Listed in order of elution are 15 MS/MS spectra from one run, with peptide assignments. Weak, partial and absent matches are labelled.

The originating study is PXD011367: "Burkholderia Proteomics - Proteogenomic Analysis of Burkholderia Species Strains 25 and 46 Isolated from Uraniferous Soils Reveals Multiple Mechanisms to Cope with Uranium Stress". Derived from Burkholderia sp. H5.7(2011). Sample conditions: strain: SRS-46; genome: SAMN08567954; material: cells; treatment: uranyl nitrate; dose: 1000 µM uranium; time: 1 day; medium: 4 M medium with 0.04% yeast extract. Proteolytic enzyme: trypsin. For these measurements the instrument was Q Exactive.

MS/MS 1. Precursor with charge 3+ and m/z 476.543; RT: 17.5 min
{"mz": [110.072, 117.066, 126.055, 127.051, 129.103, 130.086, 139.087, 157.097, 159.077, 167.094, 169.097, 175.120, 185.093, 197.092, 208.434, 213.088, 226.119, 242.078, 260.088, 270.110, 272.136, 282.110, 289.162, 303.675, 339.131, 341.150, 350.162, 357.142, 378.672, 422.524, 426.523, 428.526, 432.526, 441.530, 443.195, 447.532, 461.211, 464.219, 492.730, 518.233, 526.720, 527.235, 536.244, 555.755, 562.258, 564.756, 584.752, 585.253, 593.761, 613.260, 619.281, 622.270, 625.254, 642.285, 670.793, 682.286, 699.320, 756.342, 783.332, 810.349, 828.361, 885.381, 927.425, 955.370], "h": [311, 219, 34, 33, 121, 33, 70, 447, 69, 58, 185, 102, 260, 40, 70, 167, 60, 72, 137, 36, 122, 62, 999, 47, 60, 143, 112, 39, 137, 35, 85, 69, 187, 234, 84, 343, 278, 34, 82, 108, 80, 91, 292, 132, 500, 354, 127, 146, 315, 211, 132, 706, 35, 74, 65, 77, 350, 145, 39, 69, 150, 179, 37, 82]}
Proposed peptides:
#1 SPDGSVEHTGD(+57.02)NR, 40%
#2 SPDGSVE(+57.02)HTGDNR, 20%
#3 SPDGSVEH(+57.02)TGDNR, 15%
These differ only in where the modification sits.
Fragment ions (best match): 175.120 -> y1+ | 289.162 -> y2+ | 461.211 -> y3+ | 518.233 -> y4+ | 619.281 -> y5+ | 756.342 -> y6+ | 378.672 -> y6++ | 885.381 -> y7+ | 443.195 -> y7++ | 492.730 -> y8++ | 536.244 -> y9++ | 564.756 -> y10++ | 622.270 -> y11++ | 670.793 -> y12++ | 447.532 -> y12+++ | 185.093 -> b2+ | 357.142 -> b4+ | 272.136 -> y2-NH3+ | 527.235 -> y9-H2O++ | 555.755 -> y10-H2O++ | 613.260 -> y11-H2O++ | 282.110 -> b3-H2O+ | 339.131 -> b4-H2O+ | 157.097 -> a2+ | 159.077 -> internal TG | 213.088 -> internal PD | 242.078 -> internal DGS-H2O | 260.088 -> internal DGS | 270.110 -> internal PDG | 585.253 -> internal PDGSVE | 110.072 -> imm. H

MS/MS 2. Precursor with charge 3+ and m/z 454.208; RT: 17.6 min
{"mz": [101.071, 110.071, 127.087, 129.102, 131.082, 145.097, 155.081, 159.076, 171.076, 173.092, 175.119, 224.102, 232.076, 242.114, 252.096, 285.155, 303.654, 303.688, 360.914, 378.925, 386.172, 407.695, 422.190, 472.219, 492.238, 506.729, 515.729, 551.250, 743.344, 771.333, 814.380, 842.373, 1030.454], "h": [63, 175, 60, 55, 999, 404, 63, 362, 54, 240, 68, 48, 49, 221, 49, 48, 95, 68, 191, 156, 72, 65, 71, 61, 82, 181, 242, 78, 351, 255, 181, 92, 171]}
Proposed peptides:
#1 SATAST(+27.99)AGGHTSER, 60%
#2 SATAS(+27.99)TAGGHTSER, 25%
These differ only in where the modification sits.
Fragment ions (best match): 175.119 -> y1+ | 492.238 -> y4+ | 743.344 -> y7+ | 814.380 -> y8+ | 407.695 -> y8++ | 472.219 -> y9++ | 1030.454 -> y10+ | 515.729 -> y10++ | 551.250 -> y11++ | 159.076 -> b2+ | 506.729 -> y10-H2O++ | 242.114 -> b3-H2O+ | 131.082 -> a2+ | 145.097 -> internal AT-CO | 155.081 -> internal AT-H2O | 173.092 -> internal AT | 110.071 -> imm. H

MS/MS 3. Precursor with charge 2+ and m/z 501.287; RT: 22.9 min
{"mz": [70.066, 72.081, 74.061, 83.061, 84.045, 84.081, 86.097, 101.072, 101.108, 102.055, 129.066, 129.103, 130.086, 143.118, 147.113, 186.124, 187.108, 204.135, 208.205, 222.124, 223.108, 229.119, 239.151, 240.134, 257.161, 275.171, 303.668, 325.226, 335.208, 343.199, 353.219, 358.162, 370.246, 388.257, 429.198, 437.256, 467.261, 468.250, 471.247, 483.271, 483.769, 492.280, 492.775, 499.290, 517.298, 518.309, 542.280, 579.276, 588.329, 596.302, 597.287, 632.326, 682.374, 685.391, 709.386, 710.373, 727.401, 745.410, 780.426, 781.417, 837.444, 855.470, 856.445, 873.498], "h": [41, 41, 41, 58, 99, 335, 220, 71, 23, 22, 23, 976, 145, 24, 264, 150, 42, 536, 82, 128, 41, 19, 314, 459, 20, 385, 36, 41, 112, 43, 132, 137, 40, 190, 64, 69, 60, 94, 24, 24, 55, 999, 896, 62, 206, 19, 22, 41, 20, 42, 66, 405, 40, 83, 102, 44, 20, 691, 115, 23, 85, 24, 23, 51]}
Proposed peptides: unknown

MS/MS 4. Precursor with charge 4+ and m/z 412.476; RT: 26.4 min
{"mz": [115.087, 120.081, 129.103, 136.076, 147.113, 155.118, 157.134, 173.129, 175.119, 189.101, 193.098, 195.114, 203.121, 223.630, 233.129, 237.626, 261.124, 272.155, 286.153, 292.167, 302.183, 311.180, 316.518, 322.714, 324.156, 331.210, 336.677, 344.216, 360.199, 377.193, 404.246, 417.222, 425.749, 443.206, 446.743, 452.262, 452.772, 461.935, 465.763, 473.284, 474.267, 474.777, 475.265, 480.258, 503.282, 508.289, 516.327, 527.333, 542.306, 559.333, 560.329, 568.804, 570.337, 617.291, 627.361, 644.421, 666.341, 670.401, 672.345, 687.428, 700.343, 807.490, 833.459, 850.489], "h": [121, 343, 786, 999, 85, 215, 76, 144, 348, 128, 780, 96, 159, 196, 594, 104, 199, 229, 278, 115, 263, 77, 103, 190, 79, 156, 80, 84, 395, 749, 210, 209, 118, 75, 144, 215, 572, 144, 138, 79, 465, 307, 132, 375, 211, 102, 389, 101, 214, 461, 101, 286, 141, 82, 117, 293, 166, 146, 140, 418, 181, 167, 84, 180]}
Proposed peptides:
#1 GYRPPEPYKGK(+43.01)GVR, 65%
#2 GYRPPEPYK(+43.01)GKGVR, 25%
These differ only in where the modification sits.
Fragment ions (best match): 175.119 -> y1+ | 331.210 -> y3+ | 559.333 -> y5+ | 687.428 -> y6+ | 344.216 -> y6++ | 850.489 -> y7+ | 425.749 -> y7++ | 316.518 -> y8+++ | 377.193 -> b3+ | 189.101 -> b3++ | 237.626 -> b4++ | 286.153 -> b5++ | 700.343 -> b6+ | 542.306 -> y5-NH3+ | 670.401 -> y6-NH3+ | 833.459 -> y7-NH3+ | 465.763 -> y8-NH3++ | 193.098 -> a2+ | 672.345 -> a6+ | 195.114 -> internal PP | 233.129 -> internal PY-CO | 261.124 -> internal PY | 292.167 -> internal YK | 324.156 -> internal PPE | 417.222 -> internal YRP | 480.258 -> internal RPPE | 136.076 -> imm. Y

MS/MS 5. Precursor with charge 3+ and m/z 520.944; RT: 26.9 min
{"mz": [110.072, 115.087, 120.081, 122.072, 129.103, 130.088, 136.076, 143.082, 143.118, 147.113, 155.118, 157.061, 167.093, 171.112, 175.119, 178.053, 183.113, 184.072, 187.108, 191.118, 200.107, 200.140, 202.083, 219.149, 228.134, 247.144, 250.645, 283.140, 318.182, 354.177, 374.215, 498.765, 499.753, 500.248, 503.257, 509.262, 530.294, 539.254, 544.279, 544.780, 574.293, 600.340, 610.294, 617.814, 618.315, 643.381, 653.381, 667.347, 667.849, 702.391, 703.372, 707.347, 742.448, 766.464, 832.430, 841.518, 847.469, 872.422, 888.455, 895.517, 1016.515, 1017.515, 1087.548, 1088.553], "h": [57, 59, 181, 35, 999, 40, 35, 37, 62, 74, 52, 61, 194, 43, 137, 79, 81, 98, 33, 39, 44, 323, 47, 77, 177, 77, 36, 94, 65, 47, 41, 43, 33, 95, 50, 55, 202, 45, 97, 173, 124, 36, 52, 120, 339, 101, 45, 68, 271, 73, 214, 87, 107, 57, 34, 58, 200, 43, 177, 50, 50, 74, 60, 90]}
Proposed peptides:
#1 (+57.02)-VAVFAQGEKAEQAR, 65%
Fragment ions: 175.119 -> y1+ | 374.215 -> y3+ | 503.257 -> y4+ | 574.293 -> y5+ | 702.391 -> y6+ | 888.455 -> y8+ | 1016.515 -> y9+ | 1087.548 -> y10+ | 544.279 -> y10++ | 617.814 -> y11++ | 667.347 -> y12++ | 228.134 -> b2+ | 499.753 -> y9-H2O++ | 500.248 -> y9-NH3++ | 129.103 -> a1+ | 200.140 -> a2+ | 143.118 -> internal AV-CO | 171.112 -> internal AV | 219.149 -> internal VF-CO | 247.144 -> internal VF | 318.182 -> internal AVF | 120.081 -> imm. F

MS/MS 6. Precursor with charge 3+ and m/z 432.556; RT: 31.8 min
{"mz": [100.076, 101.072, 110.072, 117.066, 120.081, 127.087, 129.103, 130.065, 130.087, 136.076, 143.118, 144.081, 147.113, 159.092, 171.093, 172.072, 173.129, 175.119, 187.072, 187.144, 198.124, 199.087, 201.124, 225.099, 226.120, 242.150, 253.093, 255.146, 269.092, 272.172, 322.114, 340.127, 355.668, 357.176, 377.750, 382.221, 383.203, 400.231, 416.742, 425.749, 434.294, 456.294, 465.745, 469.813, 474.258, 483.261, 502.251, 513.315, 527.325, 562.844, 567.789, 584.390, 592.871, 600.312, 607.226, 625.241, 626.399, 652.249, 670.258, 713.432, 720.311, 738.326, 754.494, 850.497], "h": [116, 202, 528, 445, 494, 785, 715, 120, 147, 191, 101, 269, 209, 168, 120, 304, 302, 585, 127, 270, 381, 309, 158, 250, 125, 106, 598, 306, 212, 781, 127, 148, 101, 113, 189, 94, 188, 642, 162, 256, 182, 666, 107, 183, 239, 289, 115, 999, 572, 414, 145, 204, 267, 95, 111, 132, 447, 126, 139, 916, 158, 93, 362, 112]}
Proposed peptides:
#1 (+57.02)-SWDHSIIQPR, 60%
#2 (+57.02)-SWDHSILQPR, 15%
I/L variants: identical fragment masses.
Fragment ions (best match): 175.119 -> y1+ | 272.172 -> y2+ | 400.231 -> y3+ | 513.315 -> y4+ | 626.399 -> y5+ | 713.432 -> y6+ | 850.497 -> y7+ | 425.749 -> y7++ | 483.261 -> y8++ | 670.258 -> b5+ | 255.146 -> y2-NH3+ | 382.221 -> y3-H2O+ | 383.203 -> y3-NH3+ | 416.742 -> y7-H2O++ | 474.258 -> y8-H2O++ | 567.789 -> y9-NH3++ | 652.249 -> b5-H2O+ | 117.066 -> a1+ | 173.129 -> internal SI-CO | 198.124 -> internal QP-CO | 201.124 -> internal SI | 225.099 -> internal HS | 226.120 -> internal QP | 242.150 -> internal IQ | 253.093 -> internal DH | 322.114 -> internal DHS-H2O | 340.127 -> internal DHS | 101.072 -> imm. Q | 110.072 -> imm. H | 159.092 -> imm. W

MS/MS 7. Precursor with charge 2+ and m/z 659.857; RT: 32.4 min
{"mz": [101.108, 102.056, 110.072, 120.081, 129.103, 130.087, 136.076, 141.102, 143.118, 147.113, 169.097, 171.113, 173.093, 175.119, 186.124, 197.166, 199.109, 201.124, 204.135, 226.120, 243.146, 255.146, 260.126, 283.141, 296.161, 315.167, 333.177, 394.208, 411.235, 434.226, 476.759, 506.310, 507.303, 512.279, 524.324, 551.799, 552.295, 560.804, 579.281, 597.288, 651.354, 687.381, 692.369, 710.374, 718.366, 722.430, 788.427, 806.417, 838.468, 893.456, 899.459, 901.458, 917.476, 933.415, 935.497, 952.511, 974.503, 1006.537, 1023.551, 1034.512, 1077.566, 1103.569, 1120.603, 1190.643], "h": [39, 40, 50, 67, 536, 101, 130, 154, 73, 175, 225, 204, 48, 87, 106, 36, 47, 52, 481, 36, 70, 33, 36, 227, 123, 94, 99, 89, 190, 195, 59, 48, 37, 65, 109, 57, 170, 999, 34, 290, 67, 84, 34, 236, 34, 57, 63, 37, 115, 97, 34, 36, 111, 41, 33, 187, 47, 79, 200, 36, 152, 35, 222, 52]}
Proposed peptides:
#1 (+27.99)-GIPANKIYTEGK, 90%
Matched intensity: 79%
Fragment ions: 147.113 -> y1+ | 204.135 -> y2+ | 333.177 -> y3+ | 434.226 -> y4+ | 597.288 -> y5+ | 710.374 -> y6+ | 838.468 -> y7+ | 952.511 -> y8+ | 476.759 -> y8++ | 1023.551 -> y9+ | 512.279 -> y9++ | 1120.603 -> y10+ | 560.804 -> y10++ | 199.109 -> b2+ | 296.161 -> b3+ | 129.103 -> y1-H2O+ | 130.087 -> y1-NH3+ | 186.124 -> y2-H2O+ | 315.167 -> y3-H2O+ | 579.281 -> y5-H2O+ | 692.369 -> y6-H2O+ | 1103.569 -> y10-NH3+ | 551.799 -> y10-H2O++ | 552.295 -> y10-NH3++ | 171.113 -> a2+ | 141.102 -> internal PA-CO | 169.097 -> internal PA | 243.146 -> internal NK | 283.141 -> internal PAN | 411.235 -> internal PANK | 524.324 -> internal PANKI | 687.381 -> internal PANKIY | 101.108 -> imm. K | 102.056 -> imm. E | 136.076 -> imm. Y

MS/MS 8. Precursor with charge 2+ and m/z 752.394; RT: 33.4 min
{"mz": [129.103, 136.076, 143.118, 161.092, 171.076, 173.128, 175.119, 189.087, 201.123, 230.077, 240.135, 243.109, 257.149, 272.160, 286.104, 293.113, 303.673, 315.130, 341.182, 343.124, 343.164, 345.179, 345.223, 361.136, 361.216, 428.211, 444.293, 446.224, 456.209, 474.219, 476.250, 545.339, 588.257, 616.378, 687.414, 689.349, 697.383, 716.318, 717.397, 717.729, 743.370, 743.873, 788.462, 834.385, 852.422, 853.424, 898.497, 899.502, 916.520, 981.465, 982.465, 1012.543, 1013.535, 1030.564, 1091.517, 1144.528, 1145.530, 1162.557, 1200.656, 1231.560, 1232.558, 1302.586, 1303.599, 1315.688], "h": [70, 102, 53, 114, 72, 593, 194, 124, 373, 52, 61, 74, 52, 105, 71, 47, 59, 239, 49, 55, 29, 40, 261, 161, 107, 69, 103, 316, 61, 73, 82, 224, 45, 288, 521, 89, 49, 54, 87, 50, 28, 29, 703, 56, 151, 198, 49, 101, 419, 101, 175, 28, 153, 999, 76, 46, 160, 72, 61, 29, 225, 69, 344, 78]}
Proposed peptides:
#1 TSS(+27.99)GINQTAATVGLR, 90%
Matched intensity: 67%
Fragment ions: 175.119 -> y1+ | 345.223 -> y3+ | 444.293 -> y4+ | 545.339 -> y5+ | 616.378 -> y6+ | 687.414 -> y7+ | 788.462 -> y8+ | 916.520 -> y9+ | 1030.564 -> y10+ | 1315.688 -> y13+ | 189.087 -> b2+ | 361.136 -> b4+ | 474.219 -> b5+ | 588.257 -> b6+ | 716.318 -> b7+ | 899.502 -> y9-NH3+ | 1013.535 -> y10-NH3+ | 171.076 -> b2-H2O+ | 286.104 -> b3-H2O+ | 343.124 -> b4-H2O+ | 456.209 -> b5-H2O+ | 161.092 -> a2+ | 446.224 -> a5+ | 743.873 -> prec-NH3++ | 173.128 -> internal TV-CO | 201.123 -> internal TV | 243.109 -> internal NQ | 272.160 -> internal ATV | 345.179 -> internal TAAT

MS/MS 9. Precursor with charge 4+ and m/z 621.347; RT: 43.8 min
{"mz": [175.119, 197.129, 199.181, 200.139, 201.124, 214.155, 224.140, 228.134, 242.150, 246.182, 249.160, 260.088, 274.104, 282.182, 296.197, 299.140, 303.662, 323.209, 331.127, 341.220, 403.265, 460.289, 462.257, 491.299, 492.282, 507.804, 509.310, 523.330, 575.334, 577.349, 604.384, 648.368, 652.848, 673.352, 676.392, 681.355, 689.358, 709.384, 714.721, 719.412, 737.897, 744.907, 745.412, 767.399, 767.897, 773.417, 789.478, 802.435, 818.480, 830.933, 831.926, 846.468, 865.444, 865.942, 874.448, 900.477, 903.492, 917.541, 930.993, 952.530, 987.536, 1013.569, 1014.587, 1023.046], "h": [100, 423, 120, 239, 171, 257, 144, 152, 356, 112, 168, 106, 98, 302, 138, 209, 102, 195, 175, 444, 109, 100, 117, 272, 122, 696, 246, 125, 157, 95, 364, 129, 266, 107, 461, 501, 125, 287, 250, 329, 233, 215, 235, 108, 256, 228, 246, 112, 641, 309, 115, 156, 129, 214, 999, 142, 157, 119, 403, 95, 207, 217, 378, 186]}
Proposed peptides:
#1 QLVPAILSDALSENKTLND(+57.02)KQK, 45%
#2 QLVPAILSDALSENKTLNDK(+57.02)QK, 25%
These differ only in where the modification sits.
Fragment ions (best match): 403.265 -> y3+ | 689.358 -> y5+ | 802.435 -> y6+ | 903.492 -> y7+ | 681.355 -> y11++ | 737.897 -> y12++ | 773.417 -> y13++ | 830.933 -> y14++ | 874.448 -> y15++ | 930.993 -> y16++ | 987.536 -> y17++ | 1023.046 -> y18++ | 714.721 -> y19+++ | 242.150 -> b2+ | 341.220 -> b3+ | 509.310 -> b5+ | 1013.569 -> y8-H2O+ | 865.444 -> y15-H2O++ | 865.942 -> y15-NH3++ | 224.140 -> b2-H2O+ | 323.209 -> b3-H2O+ | 491.299 -> b5-H2O+ | 492.282 -> b5-NH3+ | 604.384 -> b6-H2O+ | 214.155 -> a2+ | 197.129 -> internal VP | 200.139 -> internal LN-CO | 201.124 -> internal LS | 228.134 -> internal LN | 274.104 -> internal SDA | 282.182 -> internal PAI | 331.127 -> internal SEN

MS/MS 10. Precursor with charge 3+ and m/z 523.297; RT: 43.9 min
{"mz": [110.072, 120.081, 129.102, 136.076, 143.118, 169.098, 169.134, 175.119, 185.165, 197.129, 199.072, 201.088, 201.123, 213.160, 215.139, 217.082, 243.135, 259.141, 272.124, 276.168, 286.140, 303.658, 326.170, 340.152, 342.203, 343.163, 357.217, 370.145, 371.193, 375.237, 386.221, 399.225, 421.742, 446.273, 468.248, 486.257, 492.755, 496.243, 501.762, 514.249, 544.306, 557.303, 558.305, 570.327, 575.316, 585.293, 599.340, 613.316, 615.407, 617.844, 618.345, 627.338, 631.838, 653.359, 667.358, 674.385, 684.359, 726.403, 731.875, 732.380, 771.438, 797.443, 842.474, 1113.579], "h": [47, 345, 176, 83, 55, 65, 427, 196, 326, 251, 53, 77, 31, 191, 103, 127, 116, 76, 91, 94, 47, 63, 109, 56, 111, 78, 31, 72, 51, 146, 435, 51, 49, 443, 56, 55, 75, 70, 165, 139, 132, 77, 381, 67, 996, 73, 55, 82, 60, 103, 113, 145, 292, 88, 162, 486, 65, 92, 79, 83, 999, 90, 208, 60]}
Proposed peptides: not identified

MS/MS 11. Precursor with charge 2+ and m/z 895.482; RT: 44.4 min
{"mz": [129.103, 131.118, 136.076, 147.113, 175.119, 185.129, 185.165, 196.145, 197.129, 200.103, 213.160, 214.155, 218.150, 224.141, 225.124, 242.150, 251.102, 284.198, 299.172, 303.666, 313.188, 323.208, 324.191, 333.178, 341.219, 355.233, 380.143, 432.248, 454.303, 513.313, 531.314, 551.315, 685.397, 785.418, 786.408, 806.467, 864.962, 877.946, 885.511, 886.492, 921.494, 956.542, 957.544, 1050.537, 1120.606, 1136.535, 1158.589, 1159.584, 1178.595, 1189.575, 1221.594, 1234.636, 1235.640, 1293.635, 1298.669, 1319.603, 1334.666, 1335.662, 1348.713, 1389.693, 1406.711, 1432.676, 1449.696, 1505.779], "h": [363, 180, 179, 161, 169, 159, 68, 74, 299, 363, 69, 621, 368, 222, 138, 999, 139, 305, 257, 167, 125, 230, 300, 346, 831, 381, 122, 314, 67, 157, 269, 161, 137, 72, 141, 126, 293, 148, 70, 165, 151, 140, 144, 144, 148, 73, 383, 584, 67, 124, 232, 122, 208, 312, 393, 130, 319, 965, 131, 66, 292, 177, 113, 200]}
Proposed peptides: unassigned

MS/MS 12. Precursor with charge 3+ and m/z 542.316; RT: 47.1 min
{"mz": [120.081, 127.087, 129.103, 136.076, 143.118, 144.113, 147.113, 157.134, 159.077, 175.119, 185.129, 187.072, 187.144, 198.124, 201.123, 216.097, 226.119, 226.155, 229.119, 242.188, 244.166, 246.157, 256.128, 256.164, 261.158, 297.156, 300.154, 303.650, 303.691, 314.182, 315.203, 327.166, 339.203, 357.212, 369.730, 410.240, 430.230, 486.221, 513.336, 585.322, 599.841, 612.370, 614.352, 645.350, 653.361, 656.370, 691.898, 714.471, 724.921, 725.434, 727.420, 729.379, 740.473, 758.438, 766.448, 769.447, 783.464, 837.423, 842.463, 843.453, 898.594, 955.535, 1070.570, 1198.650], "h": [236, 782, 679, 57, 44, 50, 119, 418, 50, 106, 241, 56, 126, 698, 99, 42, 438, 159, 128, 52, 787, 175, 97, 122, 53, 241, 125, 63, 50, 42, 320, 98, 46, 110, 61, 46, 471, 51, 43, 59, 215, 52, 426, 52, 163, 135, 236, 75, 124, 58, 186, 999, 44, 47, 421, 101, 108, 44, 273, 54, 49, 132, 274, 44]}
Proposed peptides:
#1 K(+43.01)AAIKDLLDAIDAPK, 50%
#2 (+43.01)-KAAIKDLLDAIDAPK, 35%
These differ only in where the modification sits.
Fragment ions (best match): 147.113 -> y1+ | 244.166 -> y2+ | 315.203 -> y3+ | 430.230 -> y4+ | 614.352 -> y6+ | 729.379 -> y7+ | 842.463 -> y8+ | 1070.570 -> y10+ | 599.841 -> y11++ | 691.898 -> y13++ | 727.420 -> y14++ | 314.182 -> b3+ | 783.464 -> b7+ | 129.103 -> y1-H2O+ | 226.155 -> y2-H2O+ | 226.119 -> b2-NH3+ | 297.156 -> b3-NH3+ | 410.240 -> b4-NH3+ | 653.361 -> b6-NH3+ | 766.448 -> b7-NH3+ | 144.113 -> a1+ | 157.134 -> internal AI-CO | 159.077 -> internal DA-CO | 185.129 -> internal AI | 187.072 -> internal DA | 201.123 -> internal DL-CO | 229.119 -> internal DL | 242.188 -> internal IK | 256.164 -> internal AAI | 300.154 -> internal LDA | 357.212 -> internal IKD

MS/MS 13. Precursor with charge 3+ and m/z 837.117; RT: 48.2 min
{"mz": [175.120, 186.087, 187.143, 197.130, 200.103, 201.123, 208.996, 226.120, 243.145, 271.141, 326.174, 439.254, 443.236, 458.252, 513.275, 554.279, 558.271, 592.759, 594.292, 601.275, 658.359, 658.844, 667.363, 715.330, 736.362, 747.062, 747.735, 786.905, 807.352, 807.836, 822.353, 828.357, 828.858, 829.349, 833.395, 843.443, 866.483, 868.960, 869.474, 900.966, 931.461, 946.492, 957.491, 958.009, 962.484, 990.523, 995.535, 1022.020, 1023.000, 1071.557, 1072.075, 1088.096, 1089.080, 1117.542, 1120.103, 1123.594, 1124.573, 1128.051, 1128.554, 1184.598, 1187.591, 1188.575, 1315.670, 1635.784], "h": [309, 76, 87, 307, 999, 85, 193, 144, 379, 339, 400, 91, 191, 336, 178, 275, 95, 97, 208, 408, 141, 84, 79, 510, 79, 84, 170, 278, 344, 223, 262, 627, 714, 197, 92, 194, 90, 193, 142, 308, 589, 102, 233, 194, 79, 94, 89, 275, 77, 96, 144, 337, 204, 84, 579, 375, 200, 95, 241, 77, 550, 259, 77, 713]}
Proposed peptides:
#1 AAGAPVE(+14.02)VDISGLKPGEM(+15.99)VTVPWR, 45%
#2 AAGAPVE(+14.02)VDISGLKP(+15.99)GEMVTVPWR, 25%
#3 AAGAPVEVD(+14.02)ISGLKPGEM(+15.99)VTVPWR, 15%
These differ only in where the modification sits.
Fragment ions (best match): 175.120 -> y1+ | 458.252 -> y3+ | 658.359 -> y5+ | 1187.591 -> y10+ | 594.292 -> y10++ | 1315.670 -> y11+ | 786.905 -> y14++ | 843.443 -> y15++ | 900.966 -> y16++ | 1022.020 -> y18++ | 1071.557 -> y19++ | 1120.103 -> y20++ | 200.103 -> b3+ | 271.141 -> b4+ | 868.960 -> y16-CH4SO++ | 243.145 -> a4+ | 439.254 -> internal PVE(+14.02)V | 554.279 -> internal PVE(+14.02)VD | 667.363 -> internal PVE(+14.02)VDI

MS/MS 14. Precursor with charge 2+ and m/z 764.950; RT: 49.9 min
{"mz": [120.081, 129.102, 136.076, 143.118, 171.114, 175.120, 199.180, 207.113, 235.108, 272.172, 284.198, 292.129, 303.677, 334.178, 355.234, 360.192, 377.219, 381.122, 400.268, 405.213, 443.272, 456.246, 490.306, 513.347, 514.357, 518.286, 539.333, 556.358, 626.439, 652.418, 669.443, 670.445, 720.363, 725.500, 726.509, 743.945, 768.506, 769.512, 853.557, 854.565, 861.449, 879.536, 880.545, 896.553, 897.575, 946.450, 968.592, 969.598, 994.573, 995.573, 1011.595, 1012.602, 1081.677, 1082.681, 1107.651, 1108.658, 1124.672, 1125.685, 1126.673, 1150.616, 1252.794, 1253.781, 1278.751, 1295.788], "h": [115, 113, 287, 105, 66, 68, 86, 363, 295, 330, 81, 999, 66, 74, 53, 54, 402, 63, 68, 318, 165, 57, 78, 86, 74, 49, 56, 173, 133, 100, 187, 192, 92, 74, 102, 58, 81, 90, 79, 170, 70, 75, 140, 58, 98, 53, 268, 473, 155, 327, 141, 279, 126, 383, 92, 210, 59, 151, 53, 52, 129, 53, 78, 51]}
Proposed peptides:
#1 AYGLIDQVLLK(+43.01)RP, 90%
Matched intensity: 48%
Fragment ions: 272.172 -> y2+ | 443.272 -> y3+ | 556.358 -> y4+ | 669.443 -> y5+ | 768.506 -> y6+ | 1011.595 -> y8+ | 1124.672 -> y9+ | 235.108 -> b2+ | 292.129 -> b3+ | 405.213 -> b4+ | 539.333 -> y4-NH3+ | 652.418 -> y5-NH3+ | 879.536 -> y7-NH3+ | 994.573 -> y8-NH3+ | 1107.651 -> y9-NH3+ | 207.113 -> a2+ | 377.219 -> a4+ | 143.118 -> internal GL-CO | 171.114 -> internal GL | 284.198 -> internal GLI | 334.178 -> internal YGL | 456.246 -> internal IDQV | 136.076 -> imm. Y

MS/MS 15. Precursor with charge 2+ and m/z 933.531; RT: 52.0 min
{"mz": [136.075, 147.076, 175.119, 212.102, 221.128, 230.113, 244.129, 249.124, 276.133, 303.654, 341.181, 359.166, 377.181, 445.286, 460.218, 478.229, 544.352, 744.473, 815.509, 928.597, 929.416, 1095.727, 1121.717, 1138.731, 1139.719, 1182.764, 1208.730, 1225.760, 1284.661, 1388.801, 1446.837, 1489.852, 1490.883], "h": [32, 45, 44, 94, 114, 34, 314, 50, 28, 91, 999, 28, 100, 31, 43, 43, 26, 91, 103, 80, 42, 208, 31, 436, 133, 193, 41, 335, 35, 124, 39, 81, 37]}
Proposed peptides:
#1 TFQTYSPLLASIVVK(+43.01)R, 90%
Matched intensity: 45%
Fragment ions: 175.119 -> y1+ | 445.286 -> y3+ | 544.352 -> y4+ | 744.473 -> y6+ | 815.509 -> y7+ | 928.597 -> y8+ | 1138.731 -> y10+ | 1225.760 -> y11+ | 1489.852 -> y13+ | 249.124 -> b2+ | 377.181 -> b3+ | 478.229 -> b4+ | 1121.717 -> y10-NH3+ | 1208.730 -> y11-NH3+ | 359.166 -> b3-H2O+ | 460.218 -> b4-H2O+ | 221.128 -> a2+ | 212.102 -> internal QT-H2O | 230.113 -> internal QT | 276.133 -> internal FQ | 136.075 -> imm. Y